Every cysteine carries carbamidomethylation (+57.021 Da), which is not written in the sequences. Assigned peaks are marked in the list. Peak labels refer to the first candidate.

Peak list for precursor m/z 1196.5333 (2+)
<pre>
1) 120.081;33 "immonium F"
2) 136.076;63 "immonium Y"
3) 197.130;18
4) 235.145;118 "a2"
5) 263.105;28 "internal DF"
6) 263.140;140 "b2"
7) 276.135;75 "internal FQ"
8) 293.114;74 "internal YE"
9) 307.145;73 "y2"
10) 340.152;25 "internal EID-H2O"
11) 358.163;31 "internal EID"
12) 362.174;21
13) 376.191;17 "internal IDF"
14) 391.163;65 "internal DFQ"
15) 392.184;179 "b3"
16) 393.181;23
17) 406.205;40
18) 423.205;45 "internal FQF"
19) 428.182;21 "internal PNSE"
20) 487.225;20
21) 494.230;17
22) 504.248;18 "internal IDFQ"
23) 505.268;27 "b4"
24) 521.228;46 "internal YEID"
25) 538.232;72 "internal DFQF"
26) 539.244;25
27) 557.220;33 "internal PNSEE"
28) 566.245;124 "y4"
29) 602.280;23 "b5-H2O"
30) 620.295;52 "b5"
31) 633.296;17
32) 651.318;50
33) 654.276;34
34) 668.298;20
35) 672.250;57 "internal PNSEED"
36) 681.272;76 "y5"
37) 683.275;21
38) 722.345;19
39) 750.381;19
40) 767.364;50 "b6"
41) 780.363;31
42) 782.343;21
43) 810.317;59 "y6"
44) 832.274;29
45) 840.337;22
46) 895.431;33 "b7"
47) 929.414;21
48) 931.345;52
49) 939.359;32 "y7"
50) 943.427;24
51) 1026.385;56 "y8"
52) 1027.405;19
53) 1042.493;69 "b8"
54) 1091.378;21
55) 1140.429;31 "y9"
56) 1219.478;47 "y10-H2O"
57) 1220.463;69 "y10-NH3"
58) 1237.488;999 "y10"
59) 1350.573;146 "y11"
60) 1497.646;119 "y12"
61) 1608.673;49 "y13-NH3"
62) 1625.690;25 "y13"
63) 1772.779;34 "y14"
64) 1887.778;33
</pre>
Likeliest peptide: VYEIDFQFIPNSEEDCVCK 99%
PTMs: only the fixed ones | Formula: C105H154N24O36S2 | Monoisotopic mass: 2391.0399 Da | Mass error: +5.1 ppm | Intensity explained: 84% | Bond coverage: 15 of 18 | Protein: Major latex protein, putative (At3g26450, Q9LIN0) | Location: 98-116 | Protein's organism: Arabidopsis thaliana | Measured neutral mass: 2391.052 Da

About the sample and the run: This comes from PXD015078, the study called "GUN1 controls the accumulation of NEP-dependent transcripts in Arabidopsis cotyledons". The sample originates from Arabidopsis thaliana. Sample conditions: strain: Col-0; genotype: wild type; material: seedlings (cotyledons); treatment: none (no lincomycin); time: 6 days after sowing; extract: soluble protein fraction. Digestion: trypsin. Recorded on Q Exactive.